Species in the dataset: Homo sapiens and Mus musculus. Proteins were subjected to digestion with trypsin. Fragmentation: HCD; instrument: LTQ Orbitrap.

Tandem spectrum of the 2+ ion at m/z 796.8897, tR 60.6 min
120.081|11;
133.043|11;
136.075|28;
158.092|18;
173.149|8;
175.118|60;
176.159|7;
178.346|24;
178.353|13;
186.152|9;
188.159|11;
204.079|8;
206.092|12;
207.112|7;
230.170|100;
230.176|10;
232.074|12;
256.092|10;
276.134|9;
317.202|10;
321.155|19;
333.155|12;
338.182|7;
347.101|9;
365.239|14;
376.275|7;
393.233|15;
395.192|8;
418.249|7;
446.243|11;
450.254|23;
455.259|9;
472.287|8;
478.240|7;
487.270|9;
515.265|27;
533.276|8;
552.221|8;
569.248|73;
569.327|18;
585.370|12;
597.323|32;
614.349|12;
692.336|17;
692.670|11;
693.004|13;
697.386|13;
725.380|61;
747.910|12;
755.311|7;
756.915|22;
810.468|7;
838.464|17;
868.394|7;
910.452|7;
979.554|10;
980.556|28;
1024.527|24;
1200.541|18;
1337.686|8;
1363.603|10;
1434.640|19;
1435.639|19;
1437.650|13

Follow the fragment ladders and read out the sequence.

Charge 2+ and m/z 796.8897 put the neutral mass of the precursor at 1591.765 Da.

The y series goes from the C-terminus, and its starting value is water plus a proton (19.018):
y1 175.118: +156.100 = R
y2 338.182: +163.064 = Y
y4 569.248: +231.066 = a mass that would fit A + C(+57.02)
y 755.311: +186.063 = a mass that would fit W, or A + D, or E + G
y 868.394: +113.083 = L/I
y 1200.541: +332.147 = unidentified residues
From the last y ion up to MH+: 392.23 = Y with the terminal +229.16

b fragments, read from the N-terminus, starting with one proton (1.007):
b1 393.233: +392.226 = Y with the terminal +229.16
b2 450.254: +57.021 = G
b3 597.323: +147.069 = F
b4 725.380: +128.057 = Q
b5 838.464: +113.084 = L/I
b 1024.527: +186.063 = a mass that would fit W, or A + D, or E + G

Sequence with mass gaps: (tmt)-YGFQL<186.063><231.066>YR. Mass does not tell L from I, so L stands for either.

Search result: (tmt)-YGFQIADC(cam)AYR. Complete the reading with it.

186.063: AD, 186.064 by calculation
231.066: C(cam)A, 231.068 by calculation
Whole peptide: calculated 1591.766 Da, measured 1591.765.

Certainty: near certain, 99%
Labelled peaks: intact tag (230.17); y4 (569.25); b4 (725.38); y1 (175.12); b3 (597.32); Y immonium (136.08); b7 (1024.53); b2 (450.25); y2-NH3 (321.16); a3 (569.33); y1-NH3 (158.09); y10 (1200.54); b5 (838.46); b1 (393.23); a1 (365.24); a4 (697.39); internal GFQ (333.16); internal C(cam)A (232.07); C(cam) immonium (133.04); F immonium (120.08); internal FQ (276.13); internal ADC(cam) (347.10); internal C(cam)A-CO (204.08); y4-NH3 (552.22); y6 (755.31); y7 (868.39); y2 (338.18); a5 (810.47)